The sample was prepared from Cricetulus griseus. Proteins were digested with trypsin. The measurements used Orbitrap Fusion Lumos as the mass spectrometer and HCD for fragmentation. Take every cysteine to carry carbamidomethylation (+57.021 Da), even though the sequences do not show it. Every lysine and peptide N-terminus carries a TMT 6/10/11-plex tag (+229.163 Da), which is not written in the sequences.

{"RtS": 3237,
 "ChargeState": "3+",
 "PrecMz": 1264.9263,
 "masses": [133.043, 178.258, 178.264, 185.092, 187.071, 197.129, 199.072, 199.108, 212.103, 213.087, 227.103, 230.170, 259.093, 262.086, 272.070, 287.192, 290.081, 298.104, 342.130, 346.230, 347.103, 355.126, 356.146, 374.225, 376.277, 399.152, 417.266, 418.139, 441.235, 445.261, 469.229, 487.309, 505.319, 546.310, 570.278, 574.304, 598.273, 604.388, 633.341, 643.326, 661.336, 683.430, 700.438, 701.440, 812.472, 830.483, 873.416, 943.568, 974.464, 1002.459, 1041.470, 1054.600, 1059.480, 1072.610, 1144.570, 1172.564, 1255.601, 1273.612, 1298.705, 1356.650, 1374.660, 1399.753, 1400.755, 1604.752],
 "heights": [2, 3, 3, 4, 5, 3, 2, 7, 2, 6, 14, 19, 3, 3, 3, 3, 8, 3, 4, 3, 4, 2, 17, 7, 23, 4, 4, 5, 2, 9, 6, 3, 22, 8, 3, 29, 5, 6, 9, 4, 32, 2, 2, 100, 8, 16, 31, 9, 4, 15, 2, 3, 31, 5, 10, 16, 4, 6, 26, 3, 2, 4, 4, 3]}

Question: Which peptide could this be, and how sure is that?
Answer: GSAESPDEGITTTEGEGECEQTPEELEPVEK, 99%

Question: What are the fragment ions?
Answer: {"133.04": "imm C(cam)", "185.09": "int SP", "187.07": "int EG", "197.13": "int PV", "199.11": "int TP", "213.09": "int PD", "227.10": "int PE", "230.17": "whole tag", "259.09": "int EE", "262.09": "int EC-CO", "272.07": "int EC-H2O", "287.19": "b1+", "290.08": "int EC", "342.13": "int PDE", "346.23": "a2+", "347.10": "int GEC", "356.15": "int PEE", "374.23": "b2+", "376.28": "y1+", "399.15": "int PDEG", "417.27": "a3+", "418.14": "int CEQ", "445.26": "b3+", "469.23": "int PEEL", "487.31": "y2-H2O+", "505.32": "y2+", "546.31": "a4+", "574.30": "b4+", "598.27": "int PEELE", "604.39": "y3+", "633.34": "a5+", "643.33": "b5-H2O+", "661.34": "b5+", "683.43": "y4-H2O+", "701.44": "y4+", "812.47": "y5-H2O+", "830.48": "y5+", "873.42": "b7+", "943.57": "y6+", "974.46": "a8+", "1002.46": "b8+", "1041.47": "b9-H2O+", "1054.60": "y7-H2O+", "1059.48": "b9+", "1072.61": "y7+", "1144.57": "a10+", "1172.56": "b10+", "1255.60": "b11-H2O+", "1273.61": "b11+", "1298.71": "y9+", "1356.65": "b12-H2O+", "1374.66": "b12+", "1399.75": "y10+", "1400.76": "y10+ M+1", "1604.75": "b14+"}